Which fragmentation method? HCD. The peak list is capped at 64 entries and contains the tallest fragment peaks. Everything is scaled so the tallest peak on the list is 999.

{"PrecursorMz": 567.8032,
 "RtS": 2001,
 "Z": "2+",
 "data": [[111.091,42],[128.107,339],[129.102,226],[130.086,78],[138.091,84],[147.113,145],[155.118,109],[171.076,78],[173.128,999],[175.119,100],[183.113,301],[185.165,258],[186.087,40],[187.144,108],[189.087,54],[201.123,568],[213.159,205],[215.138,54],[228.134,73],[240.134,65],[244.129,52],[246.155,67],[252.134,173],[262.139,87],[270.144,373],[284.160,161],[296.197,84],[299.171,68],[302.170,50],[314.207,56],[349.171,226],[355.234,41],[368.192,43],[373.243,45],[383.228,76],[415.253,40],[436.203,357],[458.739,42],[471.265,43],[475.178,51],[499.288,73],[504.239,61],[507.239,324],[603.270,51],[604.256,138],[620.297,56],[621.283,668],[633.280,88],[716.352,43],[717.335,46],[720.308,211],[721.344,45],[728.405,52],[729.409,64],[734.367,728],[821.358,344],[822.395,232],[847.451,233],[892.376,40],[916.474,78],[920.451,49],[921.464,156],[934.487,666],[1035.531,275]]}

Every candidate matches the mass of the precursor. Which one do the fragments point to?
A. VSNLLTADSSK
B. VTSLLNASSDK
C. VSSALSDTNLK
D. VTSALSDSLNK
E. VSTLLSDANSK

It is B, VTSLLNASSDK. Matched b and y ions per candidate: 4 for A, 11 for B, 2 for C, 5 for D and 5 for E.

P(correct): 99%
Peak annotations:
a2 173.128
y7 734.367
y6 621.283
y9 934.487
b2 201.123
b3-H2O 270.144
y4 436.203
y5 507.239
b2-H2O 183.113
y10 1035.531
y8 847.451
y1-H2O 129.102
y3 349.171
TSL-H2O internal 284.160
y1 147.113
y6-NH3 604.256
y2 262.139
SLL-H2O internal 296.197
y1-NH3 130.086
TS-H2O internal 171.076
y9-H2O 916.474
b4-H2O 383.228
LN internal 228.134
LNA internal 299.171
SLL internal 314.207
TS internal 189.087
y2-H2O 244.129
y6-H2O 603.270
TSL internal 302.170
y7-NH3 717.335
y7-H2O 716.352
y9-H2O^2+ 458.739
NA internal 186.087
TSLL internal 415.253